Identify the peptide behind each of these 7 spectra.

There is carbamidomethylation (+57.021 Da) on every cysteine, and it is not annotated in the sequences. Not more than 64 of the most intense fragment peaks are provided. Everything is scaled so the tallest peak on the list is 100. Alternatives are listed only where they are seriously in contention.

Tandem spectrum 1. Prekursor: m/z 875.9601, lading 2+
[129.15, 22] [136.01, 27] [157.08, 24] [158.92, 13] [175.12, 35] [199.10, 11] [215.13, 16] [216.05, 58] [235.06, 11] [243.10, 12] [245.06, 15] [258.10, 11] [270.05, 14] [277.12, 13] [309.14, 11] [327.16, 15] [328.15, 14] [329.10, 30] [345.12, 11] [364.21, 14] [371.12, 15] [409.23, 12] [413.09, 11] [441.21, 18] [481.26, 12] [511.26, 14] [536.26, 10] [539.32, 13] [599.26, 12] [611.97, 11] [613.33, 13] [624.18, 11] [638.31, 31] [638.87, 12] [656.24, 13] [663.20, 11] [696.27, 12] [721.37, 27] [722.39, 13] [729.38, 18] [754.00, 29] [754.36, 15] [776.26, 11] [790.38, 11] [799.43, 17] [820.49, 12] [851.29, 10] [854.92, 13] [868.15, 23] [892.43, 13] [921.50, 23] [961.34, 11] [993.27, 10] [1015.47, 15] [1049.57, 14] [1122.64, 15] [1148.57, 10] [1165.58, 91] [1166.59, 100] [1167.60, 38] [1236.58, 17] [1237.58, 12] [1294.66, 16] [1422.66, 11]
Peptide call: SQLEQPFTVAFSQLR
Chance of being right: 99%
Other contenders: none in contention
Modifications: none | Intensity explained: 33%
Peak identities:
[129.15, 22](unknown) [136.01, 27](unknown) [157.08, 24](y1-18) [158.92, 13](unknown) [175.12, 35](y1) [199.10, 11](b2-17) [215.13, 16](unknown) [216.05, 58](b2) [235.06, 11](unknown) [243.10, 12](unknown) [245.06, 15](unknown) [258.10, 11](unknown) [270.05, 14](unknown) [277.12, 13](unknown) [309.14, 11](unknown) [327.16, 15](unknown) [328.15, 14](unknown) [329.10, 30](b3) [345.12, 11](unknown) [364.21, 14](unknown) [371.12, 15](unknown) [409.23, 12](unknown) [413.09, 11](unknown) [441.21, 18](b4-17) [481.26, 12](unknown) [511.26, 14](unknown) [536.26, 10](unknown) [539.32, 13](unknown) [599.26, 12](unknown) [611.97, 11](unknown) [613.33, 13](unknown) [624.18, 11](unknown) [638.31, 31](y11-18^2) [638.87, 12](unknown) [656.24, 13](unknown) [663.20, 11](unknown) [696.27, 12](unknown) [721.37, 27](y6) [722.39, 13](y6 isotope) [729.38, 18](unknown) [754.00, 29](unknown) [754.36, 15](unknown) [776.26, 11](unknown) [790.38, 11](unknown) [799.43, 17](unknown) [820.49, 12](y7) [851.29, 10](unknown) [854.92, 13](unknown) [868.15, 23](unknown) [892.43, 13](unknown) [921.50, 23](y8) [961.34, 11](unknown) [993.27, 10](unknown) [1015.47, 15](unknown) [1049.57, 14](unknown) [1122.64, 15](unknown) [1148.57, 10](y10-17) [1165.58, 91](y10) [1166.59, 100](unknown) [1167.60, 38](unknown) [1236.58, 17](unknown) [1237.58, 12](unknown) [1294.66, 16](unknown) [1422.66, 11](y12)

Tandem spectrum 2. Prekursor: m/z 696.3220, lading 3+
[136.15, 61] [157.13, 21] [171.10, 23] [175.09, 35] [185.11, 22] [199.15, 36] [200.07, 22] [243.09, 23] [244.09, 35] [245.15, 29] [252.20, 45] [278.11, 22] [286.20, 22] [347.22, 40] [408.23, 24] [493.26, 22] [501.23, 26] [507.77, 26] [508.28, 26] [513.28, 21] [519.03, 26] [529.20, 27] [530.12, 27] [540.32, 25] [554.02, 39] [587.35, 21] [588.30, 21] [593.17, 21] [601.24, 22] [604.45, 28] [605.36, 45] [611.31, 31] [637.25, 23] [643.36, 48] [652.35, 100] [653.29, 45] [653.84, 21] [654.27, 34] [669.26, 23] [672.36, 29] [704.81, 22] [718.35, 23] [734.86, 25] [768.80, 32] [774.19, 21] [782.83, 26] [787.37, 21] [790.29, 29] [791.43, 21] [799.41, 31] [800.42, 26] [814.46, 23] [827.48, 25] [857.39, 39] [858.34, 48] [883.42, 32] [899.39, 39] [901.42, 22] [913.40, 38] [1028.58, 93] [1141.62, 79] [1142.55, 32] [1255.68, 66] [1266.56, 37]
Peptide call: ATLEHSEDKYNFPFCTK
Chance of being right: 98%
Other contenders: none in contention
Modifications: only the fixed ones | Intensity explained: 22%
Peak identities:
[136.15, 61](imm(Y)) [157.13, 21](unknown) [171.10, 23](unknown) [175.09, 35](unknown) [185.11, 22](unknown) [199.15, 36](unknown) [200.07, 22](unknown) [243.09, 23](unknown) [244.09, 35](unknown) [245.15, 29](unknown) [252.20, 45](unknown) [278.11, 22](y4^2) [286.20, 22](b3) [347.22, 40](unknown) [408.23, 24](y3) [493.26, 22](unknown) [501.23, 26](unknown) [507.77, 26](unknown) [508.28, 26](unknown) [513.28, 21](unknown) [519.03, 26](unknown) [529.20, 27](unknown) [530.12, 27](unknown) [540.32, 25](unknown) [554.02, 39](unknown) [587.35, 21](unknown) [588.30, 21](unknown) [593.17, 21](unknown) [601.24, 22](unknown) [604.45, 28](unknown) [605.36, 45](unknown) [611.31, 31](unknown) [637.25, 23](unknown) [643.36, 48](unknown) [652.35, 100](y5) [653.29, 45](y5 isotope) [653.84, 21](unknown) [654.27, 34](unknown) [669.26, 23](unknown) [672.36, 29](unknown) [704.81, 22](unknown) [718.35, 23](b12^2) [734.86, 25](unknown) [768.80, 32](y12^2) [774.19, 21](unknown) [782.83, 26](unknown) [787.37, 21](unknown) [790.29, 29](unknown) [791.43, 21](unknown) [799.41, 31](y6) [800.42, 26](unknown) [814.46, 23](unknown) [827.48, 25](unknown) [857.39, 39](unknown) [858.34, 48](unknown) [883.42, 32](b8) [899.39, 39](unknown) [901.42, 22](y14^2) [913.40, 38](y7) [1028.58, 93](unknown) [1141.62, 79](unknown) [1142.55, 32](unknown) [1255.68, 66](unknown) [1266.56, 37](unknown)

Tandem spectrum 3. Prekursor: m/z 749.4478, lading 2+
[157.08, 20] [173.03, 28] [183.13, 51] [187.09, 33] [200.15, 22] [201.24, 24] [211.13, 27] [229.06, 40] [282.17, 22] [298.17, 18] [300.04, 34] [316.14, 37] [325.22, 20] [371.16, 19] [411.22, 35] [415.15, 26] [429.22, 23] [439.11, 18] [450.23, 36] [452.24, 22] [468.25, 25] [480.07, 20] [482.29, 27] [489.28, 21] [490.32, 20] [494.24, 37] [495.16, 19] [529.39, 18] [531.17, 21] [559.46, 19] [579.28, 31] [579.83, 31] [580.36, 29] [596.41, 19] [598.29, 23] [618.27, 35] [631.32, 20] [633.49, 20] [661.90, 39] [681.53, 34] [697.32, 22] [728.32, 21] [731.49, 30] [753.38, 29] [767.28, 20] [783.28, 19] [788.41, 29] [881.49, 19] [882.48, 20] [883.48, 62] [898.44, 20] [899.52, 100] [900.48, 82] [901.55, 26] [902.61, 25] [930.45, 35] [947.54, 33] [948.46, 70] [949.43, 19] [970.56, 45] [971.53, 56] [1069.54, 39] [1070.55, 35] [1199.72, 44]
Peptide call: ISVEVAPALETIKK
Chance of being right: 99%
Other contenders: none in contention
Modifications: none | Intensity explained: 31%
Peak identities:
[157.08, 20](unknown) [173.03, 28](a2) [183.13, 51](b2-18) [187.09, 33](unknown) [200.15, 22](unknown) [201.24, 24](b2) [211.13, 27](unknown) [229.06, 40](unknown) [282.17, 22](b3-18) [298.17, 18](unknown) [300.04, 34](b3) [316.14, 37](unknown) [325.22, 20](unknown) [371.16, 19](y3-17) [411.22, 35](b4-18) [415.15, 26](unknown) [429.22, 23](b4) [439.11, 18](unknown) [450.23, 36](y8^2) [452.24, 22](unknown) [468.25, 25](unknown) [480.07, 20](unknown) [482.29, 27](unknown) [489.28, 21](y4) [490.32, 20](unknown) [494.24, 37](unknown) [495.16, 19](unknown) [529.39, 18](unknown) [531.17, 21](unknown) [559.46, 19](unknown) [579.28, 31](unknown) [579.83, 31](unknown) [580.36, 29](unknown) [596.41, 19](unknown) [598.29, 23](unknown) [618.27, 35](y5) [631.32, 20](unknown) [633.49, 20](unknown) [661.90, 39](unknown) [681.53, 34](unknown) [697.32, 22](unknown) [728.32, 21](unknown) [731.49, 30](y6) [753.38, 29](unknown) [767.28, 20](b8) [783.28, 19](unknown) [788.41, 29](unknown) [881.49, 19](y8-18) [882.48, 20](y8-17) [883.48, 62](unknown) [898.44, 20](unknown) [899.52, 100](y8) [900.48, 82](unknown) [901.55, 26](unknown) [902.61, 25](unknown) [930.45, 35](unknown) [947.54, 33](unknown) [948.46, 70](unknown) [949.43, 19](unknown) [970.56, 45](y9) [971.53, 56](unknown) [1069.54, 39](y10) [1070.55, 35](unknown) [1199.72, 44](unknown)

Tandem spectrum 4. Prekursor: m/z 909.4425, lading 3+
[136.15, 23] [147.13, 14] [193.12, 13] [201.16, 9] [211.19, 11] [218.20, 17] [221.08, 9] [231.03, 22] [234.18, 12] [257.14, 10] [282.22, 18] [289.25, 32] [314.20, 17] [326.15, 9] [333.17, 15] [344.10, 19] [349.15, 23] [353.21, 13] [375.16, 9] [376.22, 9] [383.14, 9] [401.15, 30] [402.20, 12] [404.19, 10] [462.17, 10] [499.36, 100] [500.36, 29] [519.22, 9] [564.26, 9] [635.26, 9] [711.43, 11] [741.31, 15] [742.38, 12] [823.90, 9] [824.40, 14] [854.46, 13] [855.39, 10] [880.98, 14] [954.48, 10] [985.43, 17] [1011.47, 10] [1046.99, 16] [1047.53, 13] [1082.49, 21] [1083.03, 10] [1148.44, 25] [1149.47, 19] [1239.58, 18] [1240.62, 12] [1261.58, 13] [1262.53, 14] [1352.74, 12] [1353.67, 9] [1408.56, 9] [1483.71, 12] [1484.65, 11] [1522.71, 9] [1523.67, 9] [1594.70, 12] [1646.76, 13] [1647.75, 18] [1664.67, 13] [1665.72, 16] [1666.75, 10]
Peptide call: DDLGYAANFLYMLNEREPDPLAAK
Chance of being right: 99%
Other contenders: none in contention
Modifications: none | Intensity explained: 51%
Peak identities:
[136.15, 23](imm(Y)) [147.13, 14](y1) [193.12, 13](unknown) [201.16, 9](y2-17 or b4^2) [211.19, 11](unknown) [218.20, 17](y2) [221.08, 9](unknown) [231.03, 22](b2) [234.18, 12](unknown) [257.14, 10](unknown) [282.22, 18](unknown) [289.25, 32](y3) [314.20, 17](unknown) [326.15, 9](b3-18) [333.17, 15](unknown) [344.10, 19](b3) [349.15, 23](unknown) [353.21, 13](unknown) [375.16, 9](unknown) [376.22, 9](unknown) [383.14, 9](b4-18) [401.15, 30](b4) [402.20, 12](unknown) [404.19, 10](unknown) [462.17, 10](unknown) [499.36, 100](y5) [500.36, 29](y5 isotope) [519.22, 9](unknown) [564.26, 9](b5) [635.26, 9](b6) [711.43, 11](y7) [741.31, 15](unknown) [742.38, 12](unknown) [823.90, 9](unknown) [824.40, 14](y14^2) [854.46, 13](unknown) [855.39, 10](unknown) [880.98, 14](unknown) [954.48, 10](y16^2) [985.43, 17](unknown) [1011.47, 10](y17^2) [1046.99, 16](y18^2) [1047.53, 13](unknown) [1082.49, 21](y19^2) [1083.03, 10](unknown) [1148.44, 25](unknown) [1149.47, 19](unknown) [1239.58, 18](y11) [1240.62, 12](y11 isotope) [1261.58, 13](unknown) [1262.53, 14](unknown) [1352.74, 12](y12) [1353.67, 9](y12 isotope) [1408.56, 9](unknown) [1483.71, 12](y13) [1484.65, 11](y13 isotope) [1522.71, 9](unknown) [1523.67, 9](unknown) [1594.70, 12](unknown) [1646.76, 13](y14) [1647.75, 18](unknown) [1664.67, 13](unknown) [1665.72, 16](unknown) [1666.75, 10](unknown)

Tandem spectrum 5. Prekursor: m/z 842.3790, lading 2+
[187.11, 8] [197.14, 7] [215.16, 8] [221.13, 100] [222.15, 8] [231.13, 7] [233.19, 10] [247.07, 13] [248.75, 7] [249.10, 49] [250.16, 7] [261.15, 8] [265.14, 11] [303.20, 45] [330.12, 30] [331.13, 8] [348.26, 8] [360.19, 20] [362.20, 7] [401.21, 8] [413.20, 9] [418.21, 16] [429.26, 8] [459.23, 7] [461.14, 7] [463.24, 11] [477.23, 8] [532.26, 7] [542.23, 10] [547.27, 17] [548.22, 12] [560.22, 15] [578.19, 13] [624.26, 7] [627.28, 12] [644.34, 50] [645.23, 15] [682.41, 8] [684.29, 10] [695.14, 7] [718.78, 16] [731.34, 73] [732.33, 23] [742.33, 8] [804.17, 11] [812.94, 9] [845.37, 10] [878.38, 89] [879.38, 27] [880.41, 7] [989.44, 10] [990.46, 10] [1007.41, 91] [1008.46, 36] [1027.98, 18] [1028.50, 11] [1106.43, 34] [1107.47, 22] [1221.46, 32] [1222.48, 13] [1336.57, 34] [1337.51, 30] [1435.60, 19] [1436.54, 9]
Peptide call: TFVDDVEFSPEDAGR
Chance of being right: 99%
Other contenders: none in contention
Modifications: none | Intensity explained: 76%
Peak identities:
[187.11, 8](unknown) [197.14, 7](unknown) [215.16, 8](y2-17) [221.13, 100](a2) [222.15, 8](unknown) [231.13, 7](b2-18) [233.19, 10](unknown) [247.07, 13](unknown) [248.75, 7](unknown) [249.10, 49](b2) [250.16, 7](unknown) [261.15, 8](unknown) [265.14, 11](unknown) [303.20, 45](y3) [330.12, 30](b3-18) [331.13, 8](unknown) [348.26, 8](b3) [360.19, 20](unknown) [362.20, 7](unknown) [401.21, 8](y4-17) [413.20, 9](unknown) [418.21, 16](y4) [429.26, 8](unknown) [459.23, 7](unknown) [461.14, 7](unknown) [463.24, 11](b4) [477.23, 8](unknown) [532.26, 7](unknown) [542.23, 10](unknown) [547.27, 17](y5) [548.22, 12](unknown) [560.22, 15](b5-18) [578.19, 13](b5) [624.26, 7](unknown) [627.28, 12](y6-17) [644.34, 50](y6) [645.23, 15](y6 isotope) [682.41, 8](unknown) [684.29, 10](unknown) [695.14, 7](unknown) [718.78, 16](y13^2) [731.34, 73](y7) [732.33, 23](y7 isotope) [742.33, 8](unknown) [804.17, 11](unknown) [812.94, 9](unknown) [845.37, 10](unknown) [878.38, 89](y8) [879.38, 27](y8 isotope) [880.41, 7](unknown) [989.44, 10](y9-18) [990.46, 10](unknown) [1007.41, 91](y9) [1008.46, 36](y9 isotope) [1027.98, 18](unknown) [1028.50, 11](unknown) [1106.43, 34](y10) [1107.47, 22](y10 isotope) [1221.46, 32](y11) [1222.48, 13](y11 isotope) [1336.57, 34](y12) [1337.51, 30](y12 isotope) [1435.60, 19](y13) [1436.54, 9](y13 isotope)

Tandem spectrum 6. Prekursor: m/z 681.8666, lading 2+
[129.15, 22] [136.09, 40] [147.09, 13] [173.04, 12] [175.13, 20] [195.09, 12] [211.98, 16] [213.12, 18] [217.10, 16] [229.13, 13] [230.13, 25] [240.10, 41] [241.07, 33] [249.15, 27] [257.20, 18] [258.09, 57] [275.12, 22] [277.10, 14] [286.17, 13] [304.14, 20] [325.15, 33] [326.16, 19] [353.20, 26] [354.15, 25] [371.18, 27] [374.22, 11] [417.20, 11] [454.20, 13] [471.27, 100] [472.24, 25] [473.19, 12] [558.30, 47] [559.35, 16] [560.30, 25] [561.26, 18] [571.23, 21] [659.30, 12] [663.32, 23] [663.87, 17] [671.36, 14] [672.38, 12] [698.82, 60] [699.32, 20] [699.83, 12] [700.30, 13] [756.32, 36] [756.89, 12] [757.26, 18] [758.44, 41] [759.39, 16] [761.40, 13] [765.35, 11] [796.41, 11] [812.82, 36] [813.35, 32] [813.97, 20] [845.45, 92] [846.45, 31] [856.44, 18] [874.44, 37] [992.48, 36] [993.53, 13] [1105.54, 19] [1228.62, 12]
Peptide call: QEIFSSLSPVQK
Chance of being right: 99%
Other contenders: none in contention
Modifications: none | Intensity explained: 47%
Peak identities:
[129.15, 22](unknown) [136.09, 40](unknown) [147.09, 13](y1) [173.04, 12](unknown) [175.13, 20](unknown) [195.09, 12](unknown) [211.98, 16](unknown) [213.12, 18](unknown) [217.10, 16](unknown) [229.13, 13](unknown) [230.13, 25](a2) [240.10, 41](b2-18) [241.07, 33](unknown) [249.15, 27](unknown) [257.20, 18](y2-18) [258.09, 57](b2) [275.12, 22](y2) [277.10, 14](unknown) [286.17, 13](unknown) [304.14, 20](unknown) [325.15, 33](unknown) [326.16, 19](unknown) [353.20, 26](b3-18) [354.15, 25](unknown) [371.18, 27](b3) [374.22, 11](y3) [417.20, 11](unknown) [454.20, 13](y4-17) [471.27, 100](y4) [472.24, 25](y4 isotope) [473.19, 12](unknown) [558.30, 47](y5) [559.35, 16](y5 isotope) [560.30, 25](unknown) [561.26, 18](unknown) [571.23, 21](unknown) [659.30, 12](unknown) [663.32, 23](unknown) [663.87, 17](unknown) [671.36, 14](y6) [672.38, 12](unknown) [698.82, 60](unknown) [699.32, 20](unknown) [699.83, 12](unknown) [700.30, 13](unknown) [756.32, 36](unknown) [756.89, 12](unknown) [757.26, 18](unknown) [758.44, 41](y7) [759.39, 16](y7 isotope) [761.40, 13](unknown) [765.35, 11](unknown) [796.41, 11](unknown) [812.82, 36](unknown) [813.35, 32](unknown) [813.97, 20](unknown) [845.45, 92](y8) [846.45, 31](y8 isotope) [856.44, 18](unknown) [874.44, 37](b8-18) [992.48, 36](y9) [993.53, 13](y9 isotope) [1105.54, 19](y10) [1228.62, 12](unknown)

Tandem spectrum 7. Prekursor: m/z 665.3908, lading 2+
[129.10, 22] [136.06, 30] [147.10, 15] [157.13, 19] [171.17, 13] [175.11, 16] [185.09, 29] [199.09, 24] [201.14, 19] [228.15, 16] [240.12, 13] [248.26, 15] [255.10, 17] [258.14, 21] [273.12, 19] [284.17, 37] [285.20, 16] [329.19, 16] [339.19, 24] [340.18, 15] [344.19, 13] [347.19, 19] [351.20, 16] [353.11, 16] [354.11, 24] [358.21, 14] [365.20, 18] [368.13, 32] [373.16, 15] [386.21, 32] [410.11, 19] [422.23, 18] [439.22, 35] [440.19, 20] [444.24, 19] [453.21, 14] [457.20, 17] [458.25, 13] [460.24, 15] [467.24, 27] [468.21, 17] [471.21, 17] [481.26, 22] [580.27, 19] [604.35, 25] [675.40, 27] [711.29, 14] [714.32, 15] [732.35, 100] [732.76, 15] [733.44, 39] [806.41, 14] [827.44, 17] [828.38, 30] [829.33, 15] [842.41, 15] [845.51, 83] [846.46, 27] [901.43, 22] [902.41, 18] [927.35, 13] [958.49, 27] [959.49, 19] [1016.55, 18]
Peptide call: VGAGSIIGAGSIVTK
Chance of being right: 99%
Other contenders: none in contention
Modifications: none | Intensity explained: 39%
Peak identities:
[129.10, 22](a2 or y1-18) [136.06, 30](unknown) [147.10, 15](y1) [157.13, 19](b2) [171.17, 13](unknown) [175.11, 16](unknown) [185.09, 29](unknown) [199.09, 24](unknown) [201.14, 19](unknown) [228.15, 16](b3) [240.12, 13](unknown) [248.26, 15](y2) [255.10, 17](unknown) [258.14, 21](unknown) [273.12, 19](unknown) [284.17, 37](unknown) [285.20, 16](unknown) [329.19, 16](y3-18 or y7-18^2) [339.19, 24](unknown) [340.18, 15](unknown) [344.19, 13](a5) [347.19, 19](y3) [351.20, 16](unknown) [353.11, 16](unknown) [354.11, 24](b5-18) [358.21, 14](unknown) [365.20, 18](unknown) [368.13, 32](unknown) [373.16, 15](unknown) [386.21, 32](unknown) [410.11, 19](unknown) [422.23, 18](unknown) [439.22, 35](unknown) [440.19, 20](unknown) [444.24, 19](unknown) [453.21, 14](unknown) [457.20, 17](a6) [458.25, 13](unknown) [460.24, 15](y4) [467.24, 27](b6-18) [468.21, 17](unknown) [471.21, 17](unknown) [481.26, 22](unknown) [580.27, 19](b7-18) [604.35, 25](y6) [675.40, 27](y7) [711.29, 14](unknown) [714.32, 15](unknown) [732.35, 100](y8) [732.76, 15](unknown) [733.44, 39](unknown) [806.41, 14](unknown) [827.44, 17](y9-18) [828.38, 30](unknown) [829.33, 15](unknown) [842.41, 15](unknown) [845.51, 83](y9) [846.46, 27](y9 isotope) [901.43, 22](unknown) [902.41, 18](unknown) [927.35, 13](unknown) [958.49, 27](y10) [959.49, 19](y10 isotope) [1016.55, 18](unknown)

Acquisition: Taxon: Trichodesmium erythraeum IMS101. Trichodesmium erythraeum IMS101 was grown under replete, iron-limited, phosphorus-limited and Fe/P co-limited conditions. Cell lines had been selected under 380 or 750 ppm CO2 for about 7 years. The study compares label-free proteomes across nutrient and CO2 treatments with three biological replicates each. Conditions of this sample: strain: IMS101. Digestion: trypsin. Mass spectrometer: Orbitrap Fusion. Fragment m/z values are accurate only to about 0.5.